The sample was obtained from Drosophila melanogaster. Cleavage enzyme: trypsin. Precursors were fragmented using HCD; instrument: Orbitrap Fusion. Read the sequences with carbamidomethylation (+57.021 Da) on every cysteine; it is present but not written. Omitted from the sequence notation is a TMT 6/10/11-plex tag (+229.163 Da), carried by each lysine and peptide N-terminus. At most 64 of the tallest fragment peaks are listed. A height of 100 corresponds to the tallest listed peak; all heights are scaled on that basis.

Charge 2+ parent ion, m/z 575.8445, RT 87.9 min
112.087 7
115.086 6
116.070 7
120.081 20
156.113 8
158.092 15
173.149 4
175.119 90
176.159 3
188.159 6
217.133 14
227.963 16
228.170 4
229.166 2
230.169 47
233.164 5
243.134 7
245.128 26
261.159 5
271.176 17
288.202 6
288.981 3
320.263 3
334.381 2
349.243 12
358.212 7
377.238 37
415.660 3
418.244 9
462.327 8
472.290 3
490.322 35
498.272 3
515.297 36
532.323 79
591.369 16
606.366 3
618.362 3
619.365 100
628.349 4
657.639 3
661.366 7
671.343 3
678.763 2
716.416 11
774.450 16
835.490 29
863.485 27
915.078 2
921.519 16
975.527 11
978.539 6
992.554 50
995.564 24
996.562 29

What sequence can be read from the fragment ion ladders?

The precursor is at m/z 575.8445, its charge is 2+, and its neutral mass is 1149.674 Da.

We read the y series from the C-terminus, starting from water plus a proton (19.018):
y1 175.119: +156.101 = R
y2 288.202: +113.083 = L/I
y4 532.323: +244.121 = possibly F + P, or L/I + M
y5 661.366: +129.043 = E
y6 774.450: +113.084 = L/I
From the end of the y ladder to the whole peptide (MH+): 376.23 = F with the terminal +229.16

Here is the b series, read from the N-terminus and starting from a proton (1.007):
b1 377.238: +376.231 = F with the terminal +229.16
b2 490.322: +113.084 = L/I
b3 619.365: +129.043 = E
b4 716.416: +97.051 = P
b5 863.485: +147.069 = F
Gap from the last b ion to MH+ - H2O: 269.19 = possibly L/I + R

With a calculated mass of 1149.675 Da, FLEPFLR is the matched peptide. Caveat: nothing in these steps tells L from I.

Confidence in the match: confident
Fragment ions:
  112.087 R-NH3 immonium
  120.081 F immonium
  158.092 y1-NH3
  175.119 y1
  217.133 internal PF-CO
  230.169 whole tag
  233.164 internal FL-CO
  243.134 internal LE
  245.128 internal PF
  261.159 internal FL
  271.176 y2-NH3
  288.202 y2
  349.243 a1
  358.212 internal PFL
  377.238 b1
  418.244 y3-NH3
  462.327 a2
  490.322 b2
  515.297 y4-NH3
  532.323 y4
  591.369 a3
  619.365 b3
  661.366 y5
  716.416 b4
  774.450 y6
  835.490 a5
  863.485 b5